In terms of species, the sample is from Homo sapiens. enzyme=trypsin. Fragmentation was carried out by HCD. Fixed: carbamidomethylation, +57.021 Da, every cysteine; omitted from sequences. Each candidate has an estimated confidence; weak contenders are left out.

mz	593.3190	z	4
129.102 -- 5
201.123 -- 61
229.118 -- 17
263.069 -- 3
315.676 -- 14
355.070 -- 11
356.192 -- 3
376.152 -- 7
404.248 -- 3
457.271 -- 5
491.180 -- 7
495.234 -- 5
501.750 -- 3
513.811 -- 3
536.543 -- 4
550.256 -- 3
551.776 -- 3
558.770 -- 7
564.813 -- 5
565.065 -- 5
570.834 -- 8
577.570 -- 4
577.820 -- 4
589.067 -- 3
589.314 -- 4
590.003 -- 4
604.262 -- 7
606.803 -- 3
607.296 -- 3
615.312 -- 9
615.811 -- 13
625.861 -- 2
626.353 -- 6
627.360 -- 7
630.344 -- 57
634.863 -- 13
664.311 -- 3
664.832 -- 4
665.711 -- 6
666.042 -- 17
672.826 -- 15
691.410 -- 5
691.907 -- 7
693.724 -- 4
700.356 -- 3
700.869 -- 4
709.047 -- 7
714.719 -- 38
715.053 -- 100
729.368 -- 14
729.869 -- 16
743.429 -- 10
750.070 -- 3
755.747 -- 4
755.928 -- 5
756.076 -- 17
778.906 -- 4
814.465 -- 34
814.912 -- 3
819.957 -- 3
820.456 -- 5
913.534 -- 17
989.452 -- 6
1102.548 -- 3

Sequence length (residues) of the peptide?
It has 20 residues.

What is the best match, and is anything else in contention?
{"DIM[Oxidation]DLKQELQNLVAIPEKEK": "99%"}

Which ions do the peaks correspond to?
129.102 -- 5 [y(1)-H2O]
201.123 -- 61 [a(2)]
229.118 -- 17 [b(2)]
263.069 -- 3 [M[Oxidation]D internal]
315.676 -- 14 [y(5)^2]
355.070 -- 11 [?]
356.192 -- 3 [LQN internal]
376.152 -- 7 [b(3)]
404.248 -- 3 [y(3)]
457.271 -- 5 [y(8)^2]
491.180 -- 7 [b(4)]
495.234 -- 5 [b(8)^2]
501.750 -- 3 [?]
513.811 -- 3 [y(9)^2]
536.543 -- 4 [?]
550.256 -- 3 [?]
551.776 -- 3 [b(9)^2]
558.770 -- 7 [?]
564.813 -- 5 [?]
565.065 -- 5 [?]
570.834 -- 8 [y(10)^2]
577.570 -- 4 [?]
577.820 -- 4 [?]
589.067 -- 3 [prec-NH3^4]
589.314 -- 4 [prec-NH3^4 M+1]
590.003 -- 4 [?]
604.262 -- 7 [b(5)]
606.803 -- 3 [b(10)-H2O^2]
607.296 -- 3 [b(10)-NH3^2]
615.312 -- 9 [?]
615.811 -- 13 [b(10)^2]
625.861 -- 2 [y(11)-H2O^2]
626.353 -- 6 [y(11)-NH3^2]
627.360 -- 7 [y(16)^3]
630.344 -- 57 [y(5)]
634.863 -- 13 [y(11)^2]
664.311 -- 3 [b(11)-NH3^2]
664.832 -- 4 [?]
665.711 -- 6 [y(17)^3]
666.042 -- 17 [?]
672.826 -- 15 [b(11)^2]
691.410 -- 5 [y(12)^2]
691.907 -- 7 [y(12)^2 M+1]
693.724 -- 4 [?]
700.356 -- 3 [?]
700.869 -- 4 [?]
709.047 -- 7 [?]
714.719 -- 38 [y(18)^3]
715.053 -- 100 [?]
729.368 -- 14 [b(12)^2]
729.869 -- 16 [b(12)^2 M+1]
743.429 -- 10 [y(6)]
750.070 -- 3 [?]
755.747 -- 4 [?]
755.928 -- 5 [y(13)^2]
756.076 -- 17 [?]
778.906 -- 4 [b(13)^2]
814.465 -- 34 [y(7)]
814.912 -- 3 [?]
819.957 -- 3 [y(14)^2]
820.456 -- 5 [y(14)^2 M+1]
913.534 -- 17 [y(8)]
989.452 -- 6 [b(8)]
1102.548 -- 3 [b(9)]

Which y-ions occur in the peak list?
y3, y5, y6, y7, y8, y9, y10, y11, y12, y13, y14, y16, y17 and y18.

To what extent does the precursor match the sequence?
The theoretical m/z is 593.3201, which gives an error of -1.8 ppm.

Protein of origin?
bMERB domain-containing protein 1 (BMERB1, Q96MC5), residues 86 to 105.